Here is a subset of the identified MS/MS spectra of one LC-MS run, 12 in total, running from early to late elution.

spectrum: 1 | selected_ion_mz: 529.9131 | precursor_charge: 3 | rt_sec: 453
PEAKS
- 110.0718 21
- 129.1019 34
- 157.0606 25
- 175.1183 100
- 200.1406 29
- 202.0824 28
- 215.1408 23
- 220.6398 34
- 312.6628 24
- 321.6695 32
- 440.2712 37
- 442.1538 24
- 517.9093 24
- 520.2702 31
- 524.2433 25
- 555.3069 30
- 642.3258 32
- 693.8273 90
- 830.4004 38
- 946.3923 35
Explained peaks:
mz,ion
175.12,y1
440.27,y3
220.64,y3++
555.31,y4
642.33,y5
321.67,y5++
693.83,y11++
202.08,b2
946.39,b8
312.66,y5-H2O++
524.24,prec-NH3+++
442.15,internal PDND
110.07,immonium H
Top candidate: SNFRPDNDSDHKR
Probability correct: 90%
Mass error: -0.7 ppm
Share of listed intensity explained: 71%
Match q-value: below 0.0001
Residues the ladder does not order: S1-N2, F3-D8, H11-K12

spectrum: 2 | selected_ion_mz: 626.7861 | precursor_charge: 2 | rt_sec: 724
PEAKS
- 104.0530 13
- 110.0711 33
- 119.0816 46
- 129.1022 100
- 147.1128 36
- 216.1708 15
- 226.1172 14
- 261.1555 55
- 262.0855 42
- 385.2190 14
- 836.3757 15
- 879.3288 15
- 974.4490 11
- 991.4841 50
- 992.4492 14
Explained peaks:
mz,ion
147.11,y1
261.16,y2
991.48,y8
262.09,b2
879.33,b7
129.10,y1-H2O
104.05,immonium M
Top candidate: TC(cam)MNKDEINK
Probability correct: 90%
Mass error: -0.9 ppm
Share of listed intensity explained: 66%
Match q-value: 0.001
Residues the ladder does not order: T1-C2, M3-E7

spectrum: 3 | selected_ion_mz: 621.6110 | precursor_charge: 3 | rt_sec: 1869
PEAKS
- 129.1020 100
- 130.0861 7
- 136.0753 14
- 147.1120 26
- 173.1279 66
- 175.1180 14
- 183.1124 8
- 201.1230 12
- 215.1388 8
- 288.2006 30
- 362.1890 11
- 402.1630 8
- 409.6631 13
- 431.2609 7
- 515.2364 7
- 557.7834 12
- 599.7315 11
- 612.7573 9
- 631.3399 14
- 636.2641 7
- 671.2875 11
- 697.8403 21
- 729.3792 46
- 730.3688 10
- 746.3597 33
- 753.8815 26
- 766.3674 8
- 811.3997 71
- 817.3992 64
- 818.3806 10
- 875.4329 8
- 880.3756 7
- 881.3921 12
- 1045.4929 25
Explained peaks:
mz,ion
147.11,y1
431.26,y4
631.34,y6
746.36,y7
817.40,y8
1045.49,y10
671.29,b6
409.66,b7++
129.10,y1-H2O
130.09,y1-NH3
Top candidate: NGSFHQM(ox)PMADAEGNIK
Probability correct: 90%
Mass error: +1.3 ppm
Share of listed intensity explained: 41%
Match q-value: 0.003
Taxon: Nasonia vitripennis
Residues the ladder does not order: N1-Q6, P8-M9, A12-E13, G14-I16

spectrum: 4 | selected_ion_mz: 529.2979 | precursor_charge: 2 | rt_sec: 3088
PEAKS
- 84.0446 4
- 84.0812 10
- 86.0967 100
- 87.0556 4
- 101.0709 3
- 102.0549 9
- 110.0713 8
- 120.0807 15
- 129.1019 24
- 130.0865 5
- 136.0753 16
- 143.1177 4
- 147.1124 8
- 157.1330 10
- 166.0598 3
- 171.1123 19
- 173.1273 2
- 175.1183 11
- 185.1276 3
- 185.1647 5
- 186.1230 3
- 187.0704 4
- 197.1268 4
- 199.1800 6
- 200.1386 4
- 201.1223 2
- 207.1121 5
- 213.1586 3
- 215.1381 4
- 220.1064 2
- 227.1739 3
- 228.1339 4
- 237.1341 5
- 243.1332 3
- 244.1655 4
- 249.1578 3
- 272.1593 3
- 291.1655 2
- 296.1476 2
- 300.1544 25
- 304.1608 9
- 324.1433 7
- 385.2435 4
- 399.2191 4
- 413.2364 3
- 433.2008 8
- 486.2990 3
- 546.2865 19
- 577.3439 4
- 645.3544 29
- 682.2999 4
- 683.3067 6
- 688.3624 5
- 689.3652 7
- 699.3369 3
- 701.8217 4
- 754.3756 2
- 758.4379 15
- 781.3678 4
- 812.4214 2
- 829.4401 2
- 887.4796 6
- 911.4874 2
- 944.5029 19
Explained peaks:
mz,ion
175.12,y1
304.16,y2
433.20,y3
546.29,y4
645.35,y5
758.44,y6
887.48,y7
944.50,y8
171.11,b2
300.15,b3
413.24,b4
143.12,a2
272.16,a3
385.24,a4
185.16,internal IV-CO
187.07,internal GE
213.16,internal IV
215.14,internal EI-CO
243.13,internal EI
399.22,internal GEIV
84.04,immonium E-H2O
86.10,immonium L/I
102.05,immonium E
Top candidate: IGEIVLEER
Probability correct: 99%
Mass error: -0.3 ppm
Share of listed intensity explained: 59%
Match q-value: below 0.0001
Taxon: Nasonia vitripennis
Residues the ladder does not order: none

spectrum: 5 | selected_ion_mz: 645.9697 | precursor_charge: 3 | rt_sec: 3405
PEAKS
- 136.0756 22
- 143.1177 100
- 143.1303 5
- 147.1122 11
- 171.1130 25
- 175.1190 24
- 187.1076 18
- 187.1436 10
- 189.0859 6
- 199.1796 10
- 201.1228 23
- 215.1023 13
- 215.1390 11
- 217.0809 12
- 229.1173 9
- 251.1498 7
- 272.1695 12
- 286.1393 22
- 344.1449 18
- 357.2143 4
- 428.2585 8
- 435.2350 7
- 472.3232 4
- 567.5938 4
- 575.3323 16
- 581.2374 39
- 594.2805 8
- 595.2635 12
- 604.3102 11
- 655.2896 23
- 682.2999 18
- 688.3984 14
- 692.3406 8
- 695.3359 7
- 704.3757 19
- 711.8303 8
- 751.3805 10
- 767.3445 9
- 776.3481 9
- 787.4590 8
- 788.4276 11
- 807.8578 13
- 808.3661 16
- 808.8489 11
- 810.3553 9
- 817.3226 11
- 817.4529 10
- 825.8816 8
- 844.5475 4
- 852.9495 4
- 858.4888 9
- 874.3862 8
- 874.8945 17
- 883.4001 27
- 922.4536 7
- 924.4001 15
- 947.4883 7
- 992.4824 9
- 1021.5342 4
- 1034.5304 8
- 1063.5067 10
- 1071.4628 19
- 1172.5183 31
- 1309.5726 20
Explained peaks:
mz,ion
175.12,y1
272.17,y2
435.24,y3
595.26,y4
682.30,y5
810.36,y6
924.40,y7
1071.46,y8
1172.52,y9
1309.57,y10
655.29,y10++
711.83,y11++
776.35,y12++
825.88,y13++
883.40,y14++
171.11,b2
286.14,b3
767.34,y12-H2O++
874.39,y14-H2O++
874.89,y14-NH3++
143.12,a2
187.11,internal DV-CO
201.12,internal ID-CO
215.10,internal DV
229.12,internal ID
251.15,internal IH
344.14,internal DVE
136.08,immonium Y
Top candidate: GIDVEIHTFNQSC(cam)YPR
Probability correct: 99%
Mass error: -3.7 ppm
Share of listed intensity explained: 60%
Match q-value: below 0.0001
Taxon: Nasonia vitripennis
Residues the ladder does not order: G1-I2

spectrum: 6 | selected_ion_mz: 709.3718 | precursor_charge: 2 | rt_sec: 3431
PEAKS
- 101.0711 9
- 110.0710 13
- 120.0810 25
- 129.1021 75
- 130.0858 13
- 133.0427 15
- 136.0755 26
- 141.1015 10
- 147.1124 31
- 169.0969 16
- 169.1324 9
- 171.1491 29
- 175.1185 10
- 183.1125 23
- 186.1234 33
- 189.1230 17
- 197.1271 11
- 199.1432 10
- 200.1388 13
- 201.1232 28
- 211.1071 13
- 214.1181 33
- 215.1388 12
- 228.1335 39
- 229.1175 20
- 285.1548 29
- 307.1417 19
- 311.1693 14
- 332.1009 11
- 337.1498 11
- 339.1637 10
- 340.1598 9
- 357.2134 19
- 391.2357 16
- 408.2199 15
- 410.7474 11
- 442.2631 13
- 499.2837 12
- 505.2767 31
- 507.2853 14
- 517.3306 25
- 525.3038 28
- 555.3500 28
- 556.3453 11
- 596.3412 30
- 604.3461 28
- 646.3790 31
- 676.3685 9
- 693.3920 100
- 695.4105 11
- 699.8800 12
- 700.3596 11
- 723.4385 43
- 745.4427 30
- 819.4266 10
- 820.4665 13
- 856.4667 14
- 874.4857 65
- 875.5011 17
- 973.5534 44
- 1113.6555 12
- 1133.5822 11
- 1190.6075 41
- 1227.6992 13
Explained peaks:
mz,ion
147.11,y1
517.33,y5
646.38,y6
745.44,y7
874.49,y8
973.55,y9
1133.58,y10
1190.61,y11
228.13,b2
285.15,b3
129.10,y1-H2O
130.09,y1-NH3
856.47,y8-H2O
211.11,b2-NH3
200.14,a2
700.36,prec-H2O++
332.10,internal NGC(cam)
133.04,immonium C(cam)
Top candidate: LNGC(cam)VEVEGSLLK
Probability correct: 99%
Mass error: +0.6 ppm
Share of listed intensity explained: 36%
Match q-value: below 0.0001
Taxon: Nasonia vitripennis
Residues the ladder does not order: L1-N2, G9-L12
Probably co-isolated: VVKDLPAPPPVNVA (2+), giving y2 189.12, b2 199.14, b4 442.26, y5 499.28, b5 555.35, y6 596.34, y7 693.39, b7 723.44, b11 1113.66, b12 1227.70

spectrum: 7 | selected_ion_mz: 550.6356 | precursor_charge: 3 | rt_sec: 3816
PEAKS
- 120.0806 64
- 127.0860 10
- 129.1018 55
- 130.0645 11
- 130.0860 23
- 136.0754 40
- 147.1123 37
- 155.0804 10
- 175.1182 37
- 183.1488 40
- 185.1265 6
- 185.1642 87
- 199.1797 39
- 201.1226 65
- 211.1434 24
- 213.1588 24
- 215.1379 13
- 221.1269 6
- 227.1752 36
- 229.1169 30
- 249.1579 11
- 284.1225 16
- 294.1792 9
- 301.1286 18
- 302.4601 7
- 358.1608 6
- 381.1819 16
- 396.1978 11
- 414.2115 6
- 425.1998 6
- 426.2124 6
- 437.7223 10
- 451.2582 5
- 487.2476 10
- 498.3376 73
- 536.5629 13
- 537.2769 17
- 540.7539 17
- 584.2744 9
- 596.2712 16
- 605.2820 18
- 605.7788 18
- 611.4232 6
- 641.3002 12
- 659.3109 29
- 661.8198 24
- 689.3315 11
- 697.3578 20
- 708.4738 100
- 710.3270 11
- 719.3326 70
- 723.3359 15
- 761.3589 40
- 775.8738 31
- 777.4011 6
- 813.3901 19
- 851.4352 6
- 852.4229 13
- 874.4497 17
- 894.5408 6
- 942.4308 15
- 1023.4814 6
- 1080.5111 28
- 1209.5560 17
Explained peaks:
mz,ion
175.12,y1
498.34,y4
611.42,y5
708.47,y6
894.54,y8
301.13,b2
414.21,b3
659.31,b6
813.39,b8
942.43,b9
396.20,b3-H2O
584.27,b5-H2O
641.30,b6-H2O
284.12,internal PGE
136.08,immonium Y
Top candidate: HYLSTGPGEPLPLLR
Probability correct: 90%
Mass error: -5.3 ppm
Share of listed intensity explained: 27%
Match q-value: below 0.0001
Taxon: Nasonia vitripennis
Residues the ladder does not order: H1-Y2, S4-G6, P12-L14
Probably co-isolated: VLDLEGGDKGEWGFK (3+), giving y1 147.11, b2 213.16, y2 294.18, y4 537.28, y7 851.44, y9 1023.48, y10 1080.51, y11 1209.56

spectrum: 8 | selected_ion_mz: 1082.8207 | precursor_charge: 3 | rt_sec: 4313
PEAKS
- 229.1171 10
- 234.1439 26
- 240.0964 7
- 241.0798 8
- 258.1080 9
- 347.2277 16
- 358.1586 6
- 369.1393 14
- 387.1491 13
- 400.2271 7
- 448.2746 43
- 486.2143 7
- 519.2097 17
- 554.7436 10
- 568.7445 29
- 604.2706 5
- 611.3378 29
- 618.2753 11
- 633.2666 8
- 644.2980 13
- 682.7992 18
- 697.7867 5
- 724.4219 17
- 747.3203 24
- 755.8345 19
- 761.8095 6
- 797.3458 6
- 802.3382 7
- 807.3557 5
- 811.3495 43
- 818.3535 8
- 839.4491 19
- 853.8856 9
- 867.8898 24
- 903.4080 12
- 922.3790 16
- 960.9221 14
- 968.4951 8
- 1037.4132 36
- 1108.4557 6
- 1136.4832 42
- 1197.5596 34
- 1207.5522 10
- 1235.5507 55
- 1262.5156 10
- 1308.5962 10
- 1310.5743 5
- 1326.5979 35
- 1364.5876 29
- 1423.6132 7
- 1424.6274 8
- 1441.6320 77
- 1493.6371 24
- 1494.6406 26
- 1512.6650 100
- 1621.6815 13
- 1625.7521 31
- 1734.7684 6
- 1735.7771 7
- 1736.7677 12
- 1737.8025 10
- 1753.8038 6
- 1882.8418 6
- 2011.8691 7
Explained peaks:
mz,ion
234.14,y2
347.23,y3
448.27,y4
611.34,y5
724.42,y6
839.45,y7
968.50,y8
1197.56,y10
1326.60,y11
1441.63,y12
1512.67,y13
1625.75,y14
1753.80,y15
1882.84,y16
400.23,b3
644.30,b5
807.36,b6
922.38,b7
1037.41,b8
519.21,b8++
1136.48,b9
568.74,b9++
1235.55,b10
618.28,b10++
1364.59,b11
682.80,b11++
1493.64,b12
747.32,b12++
1621.68,b13
811.35,b13++
1734.77,b14
867.89,b14++
903.41,b15++
960.92,b16++
1308.60,y11-H2O
1423.61,y12-H2O
1494.64,y13-H2O
1736.77,y15-NH3
802.34,b13-H2O++
1207.55,a10
229.12,internal VE
240.10,internal EQ-H2O
258.11,internal EQ
358.16,internal VEE
369.14,internal EEQ-H2O
387.15,internal EEQ
486.21,internal VEEQ
1424.63,y12-H2O 13C
1735.78,b14 13C
Top candidate: RKDEDYDDVVEEQLADEDNEDLYTLSK
Probability correct: 99%
Mass error: +1.0 ppm
Share of listed intensity explained: 89%
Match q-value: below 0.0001
Taxon: Nasonia vitripennis
Residues the ladder does not order: R1-D3, E4-D5, D18-N19, S26-K27

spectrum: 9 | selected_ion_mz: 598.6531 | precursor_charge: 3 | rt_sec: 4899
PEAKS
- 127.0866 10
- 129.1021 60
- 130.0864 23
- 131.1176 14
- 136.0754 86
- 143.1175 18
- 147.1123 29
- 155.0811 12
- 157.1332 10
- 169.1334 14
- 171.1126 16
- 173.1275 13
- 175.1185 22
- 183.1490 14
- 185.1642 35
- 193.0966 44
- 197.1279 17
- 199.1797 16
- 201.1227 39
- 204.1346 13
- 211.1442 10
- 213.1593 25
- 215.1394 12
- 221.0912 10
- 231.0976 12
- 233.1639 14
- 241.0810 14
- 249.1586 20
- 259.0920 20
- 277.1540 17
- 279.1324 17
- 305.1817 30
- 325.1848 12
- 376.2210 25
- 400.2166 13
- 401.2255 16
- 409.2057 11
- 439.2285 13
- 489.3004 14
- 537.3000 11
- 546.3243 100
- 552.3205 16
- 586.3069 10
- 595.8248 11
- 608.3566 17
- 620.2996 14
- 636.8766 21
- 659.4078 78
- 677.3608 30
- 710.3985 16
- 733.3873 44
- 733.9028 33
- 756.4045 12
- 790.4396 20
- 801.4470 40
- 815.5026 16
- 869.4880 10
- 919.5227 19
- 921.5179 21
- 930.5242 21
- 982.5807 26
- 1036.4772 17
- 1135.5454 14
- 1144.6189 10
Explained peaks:
mz,ion
147.11,y1
204.13,y2
305.18,y3
376.22,y4
489.30,y5
546.32,y6
659.41,y7
815.50,y9
930.52,y10
400.22,b4
620.30,b6
733.39,b7
1036.48,b10
1135.55,b11
129.10,y1-H2O
130.09,y1-NH3
136.08,immonium Y
Top candidate: GDKVYGIMDGVLGLATGK
Probability correct: 99%
Mass error: -1.0 ppm
Share of listed intensity explained: 42%
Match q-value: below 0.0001
Taxon: Nasonia vitripennis
Residues the ladder does not order: G1-V4, Y5-G6

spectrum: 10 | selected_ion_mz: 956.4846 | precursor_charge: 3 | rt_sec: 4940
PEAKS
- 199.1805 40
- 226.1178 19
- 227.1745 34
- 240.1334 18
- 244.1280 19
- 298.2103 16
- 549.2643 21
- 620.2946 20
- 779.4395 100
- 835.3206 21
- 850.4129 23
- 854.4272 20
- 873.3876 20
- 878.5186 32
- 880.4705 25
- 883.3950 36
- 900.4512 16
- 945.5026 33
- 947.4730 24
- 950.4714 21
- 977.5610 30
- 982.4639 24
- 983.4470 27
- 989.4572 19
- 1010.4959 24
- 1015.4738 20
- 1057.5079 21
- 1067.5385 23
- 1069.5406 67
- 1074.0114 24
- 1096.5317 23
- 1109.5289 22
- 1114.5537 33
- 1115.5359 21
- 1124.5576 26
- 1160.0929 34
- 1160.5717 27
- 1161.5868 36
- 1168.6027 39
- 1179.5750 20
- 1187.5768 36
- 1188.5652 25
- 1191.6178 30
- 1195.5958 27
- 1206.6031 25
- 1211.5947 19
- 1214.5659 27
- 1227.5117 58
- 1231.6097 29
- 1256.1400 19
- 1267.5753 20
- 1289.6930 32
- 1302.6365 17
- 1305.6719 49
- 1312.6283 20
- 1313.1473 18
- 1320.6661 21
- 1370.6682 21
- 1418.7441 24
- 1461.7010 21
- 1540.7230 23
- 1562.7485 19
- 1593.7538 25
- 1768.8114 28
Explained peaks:
mz,ion
1069.54,y9
1168.60,y10
1305.67,y11
1593.75,y14
1010.50,y18++
1124.56,y20++
1160.09,y21++
1195.60,y22++
1312.63,y24++
244.13,b2
549.26,b5
620.29,b6
1161.59,b11
1562.75,b15
850.41,b16++
880.47,y7-H2O
226.12,b2-H2O
1302.64,b24-H2O++
950.47,prec-H2O+++
298.21,internal AIL
Top candidate: KDYAAADLEAILSNSHVNGYFQTLAR
Probability correct: 90%
Mass error: +2.4 ppm
Share of listed intensity explained: 31%
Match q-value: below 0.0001
Taxon: Nasonia vitripennis
Residues the ladder does not order: K1-D2, Y3-A4, D7-L8, E9-I11, S13-S15, N18-R26

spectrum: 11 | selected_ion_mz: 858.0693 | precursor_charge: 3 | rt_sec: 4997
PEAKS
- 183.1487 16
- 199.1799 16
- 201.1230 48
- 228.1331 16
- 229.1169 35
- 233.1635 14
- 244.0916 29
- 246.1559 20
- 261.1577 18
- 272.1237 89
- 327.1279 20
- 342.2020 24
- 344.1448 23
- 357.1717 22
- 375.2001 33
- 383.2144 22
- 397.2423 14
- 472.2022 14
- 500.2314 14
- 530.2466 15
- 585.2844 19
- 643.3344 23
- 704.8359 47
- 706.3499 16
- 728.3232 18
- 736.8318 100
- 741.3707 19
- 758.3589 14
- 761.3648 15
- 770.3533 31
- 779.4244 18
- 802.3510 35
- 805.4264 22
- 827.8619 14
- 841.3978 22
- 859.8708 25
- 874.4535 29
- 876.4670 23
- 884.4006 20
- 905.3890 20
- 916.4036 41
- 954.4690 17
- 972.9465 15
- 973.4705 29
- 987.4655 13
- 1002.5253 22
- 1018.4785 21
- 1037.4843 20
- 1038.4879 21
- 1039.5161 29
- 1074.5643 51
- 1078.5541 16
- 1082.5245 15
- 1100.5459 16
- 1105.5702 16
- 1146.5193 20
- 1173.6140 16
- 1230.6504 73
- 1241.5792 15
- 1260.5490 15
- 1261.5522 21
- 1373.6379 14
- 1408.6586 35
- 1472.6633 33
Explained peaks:
mz,ion
246.16,y2
383.21,y3
530.25,y4
643.33,y5
758.36,y6
905.39,y7
1018.48,y8
1146.52,y9
1261.55,y10
1472.66,y12
736.83,y12++
802.35,y13++
859.87,y14++
916.40,y15++
972.95,y16++
272.12,b3
500.23,b5
741.37,b7
1100.55,b10
841.40,y7-CH4SO
704.84,y12-CH4SO++
728.32,y12-NH3++
770.35,y13-CH4SO++
827.86,y14-CH4SO++
1082.52,b10-H2O
1408.66,b13-H2O
327.13,internal PND
342.20,internal LLD
344.14,internal DLD
472.20,internal DLDQ
Top candidate: GVDLDQLLDMPNDQLM(ox)DLM(ox)HAR
Probability correct: 99%
Mass error: +3.6 ppm
Share of listed intensity explained: 51%
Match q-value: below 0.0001
Taxon: Nasonia vitripennis
Residues the ladder does not order: G1-D3, L4-D5, P11-N12, A21-R22

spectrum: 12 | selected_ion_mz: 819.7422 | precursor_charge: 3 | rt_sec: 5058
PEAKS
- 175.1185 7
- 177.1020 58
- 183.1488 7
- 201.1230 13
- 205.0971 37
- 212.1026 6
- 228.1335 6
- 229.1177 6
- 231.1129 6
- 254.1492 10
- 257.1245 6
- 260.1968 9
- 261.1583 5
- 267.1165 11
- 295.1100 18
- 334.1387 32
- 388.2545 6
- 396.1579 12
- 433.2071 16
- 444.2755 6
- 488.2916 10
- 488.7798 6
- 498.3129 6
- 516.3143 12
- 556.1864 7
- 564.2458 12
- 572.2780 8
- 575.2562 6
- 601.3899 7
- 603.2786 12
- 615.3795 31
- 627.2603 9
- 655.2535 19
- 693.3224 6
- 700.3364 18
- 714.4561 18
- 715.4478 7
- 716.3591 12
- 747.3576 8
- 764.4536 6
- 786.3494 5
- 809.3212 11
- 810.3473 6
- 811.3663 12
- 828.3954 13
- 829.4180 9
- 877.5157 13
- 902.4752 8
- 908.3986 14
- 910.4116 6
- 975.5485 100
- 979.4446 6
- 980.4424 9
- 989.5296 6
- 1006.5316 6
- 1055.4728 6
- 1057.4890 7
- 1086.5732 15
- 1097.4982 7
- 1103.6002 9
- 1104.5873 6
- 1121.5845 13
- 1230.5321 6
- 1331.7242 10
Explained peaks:
mz,ion
260.20,y2
601.39,y5
764.45,y6
975.55,y8
1103.60,y9
295.11,b2
396.16,b3
556.19,b4
655.25,b5
809.32,b7
908.40,b8
1055.47,b9
1086.57,y9-NH3
231.11,b2-CH4SO
267.12,a2
627.26,a5
254.15,internal VPG
572.28,internal PGVFGN
603.28,internal PNYLD
716.36,internal PNYLDL
Top candidate: M(ox)FTC(cam)VPGVFGNQQPNYLDLIK
Probability correct: 90%
Mass error: +7.3 ppm
Share of listed intensity explained: 38%
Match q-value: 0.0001
Taxon: Nasonia vitripennis
Residues the ladder does not order: M1-F2, P6-G7, G10-Q12, P14-N15, L17-L19, I20-K21

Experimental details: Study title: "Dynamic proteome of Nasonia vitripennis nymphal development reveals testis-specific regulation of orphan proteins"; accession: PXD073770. The specimen is from Nasonia vitripennis. The proteins were cleaved with trypsin. Instrument | Q Exactive HF.